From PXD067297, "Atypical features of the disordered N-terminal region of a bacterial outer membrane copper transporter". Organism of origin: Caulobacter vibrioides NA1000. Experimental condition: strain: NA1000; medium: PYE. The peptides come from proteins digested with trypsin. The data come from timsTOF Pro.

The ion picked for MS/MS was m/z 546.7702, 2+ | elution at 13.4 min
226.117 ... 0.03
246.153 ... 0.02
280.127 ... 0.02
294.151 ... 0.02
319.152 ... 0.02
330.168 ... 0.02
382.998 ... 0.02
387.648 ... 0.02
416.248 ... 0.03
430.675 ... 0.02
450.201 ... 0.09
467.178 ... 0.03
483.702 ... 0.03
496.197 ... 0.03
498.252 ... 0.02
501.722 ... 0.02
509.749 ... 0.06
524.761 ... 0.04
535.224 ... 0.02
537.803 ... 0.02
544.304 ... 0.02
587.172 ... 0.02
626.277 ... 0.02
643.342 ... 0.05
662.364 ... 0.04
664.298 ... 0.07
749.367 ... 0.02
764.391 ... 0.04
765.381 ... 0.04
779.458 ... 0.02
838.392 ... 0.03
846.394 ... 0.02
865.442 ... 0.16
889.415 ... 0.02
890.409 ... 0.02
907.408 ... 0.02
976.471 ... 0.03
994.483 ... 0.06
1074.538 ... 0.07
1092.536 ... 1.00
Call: K[Carbamidomethyl]GSVVDMDGK
Estimated probability: 35%
Explained peaks:
mz,ion
226.117,b2-NH3
450.201,y4
643.342,b6
664.298,y6
889.415,b8
890.409,y9-NH3
907.408,y9
1092.536,parent